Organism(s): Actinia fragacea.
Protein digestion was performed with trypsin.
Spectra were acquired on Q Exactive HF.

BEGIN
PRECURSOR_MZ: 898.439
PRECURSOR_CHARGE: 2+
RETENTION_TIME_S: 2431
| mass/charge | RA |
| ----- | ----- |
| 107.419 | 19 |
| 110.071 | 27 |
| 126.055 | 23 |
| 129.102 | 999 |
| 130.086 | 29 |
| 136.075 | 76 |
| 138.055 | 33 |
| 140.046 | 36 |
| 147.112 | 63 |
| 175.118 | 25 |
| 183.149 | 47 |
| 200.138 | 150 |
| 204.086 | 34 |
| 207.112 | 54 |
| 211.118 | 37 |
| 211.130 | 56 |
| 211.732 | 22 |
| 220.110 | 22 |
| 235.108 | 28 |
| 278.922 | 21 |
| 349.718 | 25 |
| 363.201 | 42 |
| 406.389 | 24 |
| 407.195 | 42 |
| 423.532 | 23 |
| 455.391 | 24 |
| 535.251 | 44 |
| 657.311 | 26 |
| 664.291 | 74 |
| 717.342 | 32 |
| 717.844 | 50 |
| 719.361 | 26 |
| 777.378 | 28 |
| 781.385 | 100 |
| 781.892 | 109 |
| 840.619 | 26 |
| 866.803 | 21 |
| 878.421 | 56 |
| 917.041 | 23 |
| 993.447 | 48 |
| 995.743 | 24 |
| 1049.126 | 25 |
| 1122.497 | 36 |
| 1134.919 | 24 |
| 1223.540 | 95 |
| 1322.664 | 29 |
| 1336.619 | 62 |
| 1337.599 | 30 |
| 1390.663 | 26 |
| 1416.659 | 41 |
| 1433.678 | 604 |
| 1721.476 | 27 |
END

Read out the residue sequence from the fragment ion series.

At charge 2+, a precursor m/z of 898.439 gives a neutral mass of 1794.863 Da.

y series, C-terminal residue first, counted from water plus a proton (19.018):
y1 147.112: +128.094 = K
y3 407.195: +260.083 = perhaps E + M (order unknown)
y4 535.251: +128.056 = Q
y5 664.291: +129.040 = E
y6 777.378: +113.087 = L/I
y7 878.421: +101.043 = T
y8 993.447: +115.026 = D
y9 1122.497: +129.050 = E
y10 1223.540: +101.043 = T
y11 1336.619: +113.079 = L/I
y12 1433.678: +97.059 = P
MH+ - last y ion: 362.19 = a stretch of undetermined residues

b series, read from the N-terminus, starting from a proton (1.007):
b2 235.108: +234.101 = perhaps A + Y, or F + S, or H + P (order unknown)
b3 363.201: +128.093 = K

So far the sequence reads [234.101]KPLTEDTLEQ[260.083]K, with masses in place of the unread parts. I and L are not distinguished.

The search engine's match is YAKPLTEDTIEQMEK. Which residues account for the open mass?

Gap 234.101 -> YA (234.100)
Gap 260.083 -> ME (260.083)
Its calculated mass is 1794.871 Da, and the precursor gives 1794.863.

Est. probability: 99%
Explained peaks: 129.102 = y1-H2O+ | 130.086 = y1-NH3+ | 136.075 = imm(Y) | 147.112 = y1+ | 200.138 = int(AK) | 207.112 = a2+ | 235.108 = b2+ | 363.201 = b3+ | 407.195 = y3+ | 535.251 = y4+ | 664.291 = y5+ | 717.342 = y12++ | 717.844 = y12++ 13C | 777.378 = y6+ | 781.385 = y13++ | 781.892 = y13++ 13C | 878.421 = y7+ | 993.447 = y8+ | 1122.497 = y9+ | 1223.540 = y10+ | 1336.619 = y11+ | 1416.659 = y12-NH3+ | 1433.678 = y12+